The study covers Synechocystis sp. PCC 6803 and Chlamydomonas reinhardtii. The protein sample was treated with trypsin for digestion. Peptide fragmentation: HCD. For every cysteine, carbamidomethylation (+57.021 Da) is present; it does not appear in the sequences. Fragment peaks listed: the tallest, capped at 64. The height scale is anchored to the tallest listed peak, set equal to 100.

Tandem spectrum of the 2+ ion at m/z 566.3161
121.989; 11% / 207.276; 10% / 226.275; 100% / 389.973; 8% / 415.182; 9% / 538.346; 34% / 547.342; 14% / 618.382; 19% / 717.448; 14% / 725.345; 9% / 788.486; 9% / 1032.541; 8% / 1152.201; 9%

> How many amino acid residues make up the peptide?
11 amino acid residues.

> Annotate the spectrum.
415.182 → b4
547.342 → y5
618.382 → y6
717.448 → y7
788.486 → y8
1032.541 → y10

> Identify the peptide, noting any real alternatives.
VDEAVAVTVTK - very strong, 99%